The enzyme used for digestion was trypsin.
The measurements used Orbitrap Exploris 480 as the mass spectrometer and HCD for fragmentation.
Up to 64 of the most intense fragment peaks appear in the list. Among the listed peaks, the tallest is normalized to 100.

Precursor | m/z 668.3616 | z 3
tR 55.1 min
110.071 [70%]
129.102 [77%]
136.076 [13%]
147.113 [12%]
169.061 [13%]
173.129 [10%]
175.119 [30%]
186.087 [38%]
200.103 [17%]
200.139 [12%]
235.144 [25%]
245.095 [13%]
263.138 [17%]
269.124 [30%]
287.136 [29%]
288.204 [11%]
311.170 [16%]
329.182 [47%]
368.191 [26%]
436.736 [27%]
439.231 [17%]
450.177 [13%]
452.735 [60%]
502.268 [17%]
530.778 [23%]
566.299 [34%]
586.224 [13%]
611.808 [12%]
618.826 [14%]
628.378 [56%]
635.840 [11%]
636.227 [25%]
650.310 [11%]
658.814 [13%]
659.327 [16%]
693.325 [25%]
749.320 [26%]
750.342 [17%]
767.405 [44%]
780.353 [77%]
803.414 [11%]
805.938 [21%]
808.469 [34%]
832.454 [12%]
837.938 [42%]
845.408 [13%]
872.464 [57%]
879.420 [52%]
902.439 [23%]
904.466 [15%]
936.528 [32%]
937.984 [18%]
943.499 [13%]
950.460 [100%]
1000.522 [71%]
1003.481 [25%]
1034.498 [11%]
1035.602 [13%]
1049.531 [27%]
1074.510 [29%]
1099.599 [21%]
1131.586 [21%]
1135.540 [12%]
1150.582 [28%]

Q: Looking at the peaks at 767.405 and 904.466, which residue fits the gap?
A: Gap: 137.061 | Match: histidine (H) | Residue mass: 137.059

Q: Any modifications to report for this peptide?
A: Yes. The peptide carries the following: oxidation on M14.

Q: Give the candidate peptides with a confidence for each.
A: KAEPGNAVHVGAPM(+15.99)PGVISR
Est. probability: 90%

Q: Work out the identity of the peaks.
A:
* 175.119 = y1
* 628.378 = y6
* 872.464 = y8
* 436.736 = y8²⁺
* 943.499 = y9
* 1000.522 = y10
* 1099.599 = y11
* 618.826 = y12²⁺
* 837.938 = y17²⁺
* 937.984 = y19²⁺
* 200.139 = b2
* 329.182 = b3
* 767.405 = b8
* 904.466 = b9
* 452.735 = b9²⁺
* 502.268 = b10²⁺
* 530.778 = b11²⁺
* 1131.586 = b12
* 566.299 = b12²⁺
* 808.469 = y8-CH4SO
* 936.528 = y10-CH4SO
* 805.938 = y17-CH4SO²⁺
* 311.170 = b3-H2O
* 186.087 = internal-NA
* 245.095 = internal-PM(+15.99)
* 269.124 = internal-PGN
* 439.231 = internal-PGNAV
* 110.071 = imm H

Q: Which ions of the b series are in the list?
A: b2, b3, b8, b9, b10, b11 and b12.

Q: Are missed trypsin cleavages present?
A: Yes: after K1 (1 in all).

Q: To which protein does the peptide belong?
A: Pyruvate carboxylase (RL4638, Q1MAB7, Rhizobium johnstonii), residues 1078 to 1097 (shared; other genes: 10).